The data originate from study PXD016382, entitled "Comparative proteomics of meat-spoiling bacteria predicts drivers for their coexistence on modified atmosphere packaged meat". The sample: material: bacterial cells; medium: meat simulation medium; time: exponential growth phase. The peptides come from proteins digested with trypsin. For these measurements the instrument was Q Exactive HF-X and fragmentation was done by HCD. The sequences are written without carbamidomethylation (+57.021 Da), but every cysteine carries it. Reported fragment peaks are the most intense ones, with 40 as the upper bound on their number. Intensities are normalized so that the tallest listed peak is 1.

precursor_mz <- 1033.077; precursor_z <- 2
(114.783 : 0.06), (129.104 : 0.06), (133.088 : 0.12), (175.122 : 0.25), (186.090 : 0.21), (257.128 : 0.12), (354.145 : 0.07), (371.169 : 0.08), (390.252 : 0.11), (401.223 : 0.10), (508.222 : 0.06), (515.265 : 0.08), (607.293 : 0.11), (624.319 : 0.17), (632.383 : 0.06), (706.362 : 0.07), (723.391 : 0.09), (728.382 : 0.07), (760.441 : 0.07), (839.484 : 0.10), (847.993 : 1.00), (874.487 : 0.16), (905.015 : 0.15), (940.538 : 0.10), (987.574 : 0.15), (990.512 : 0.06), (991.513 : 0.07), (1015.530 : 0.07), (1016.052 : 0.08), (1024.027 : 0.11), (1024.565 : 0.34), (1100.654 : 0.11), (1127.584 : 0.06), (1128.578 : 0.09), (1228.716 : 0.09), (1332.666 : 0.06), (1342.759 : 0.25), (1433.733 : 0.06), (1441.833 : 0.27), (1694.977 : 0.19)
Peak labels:
175.12 → y1
390.25 → y3
632.38 → y5
760.44 → y6
874.49 → y7
987.57 → y8
1100.65 → y9
1228.72 → y10
1342.76 → y11
1441.83 → y12
1694.98 → y15
847.99 → y15++
905.02 → y16++
940.54 → y17++
186.09 → b2
257.13 → b3
371.17 → b4
624.32 → b7
723.39 → b8
839.48 → y15-NH3++
354.15 → b4-NH3
508.22 → b6-NH3
607.29 → b7-NH3
706.36 → b8-NH3
1024.57 → precursor-NH3++
Putative peptide: GQANPGVVNQLLNQELSKR
ID confidence: firm
Alternatives: none close
Modified residues: none; Chemical formula: C87H149N29O29; Calculated mass: 2064.1076 Da; Share of listed intensity explained: 79%; Bonds covered: 13 of 18; Taxon: Carnobacterium divergens; Stretches of unproven order: G1-Q2, P5-V7, E15-L16, S17-K18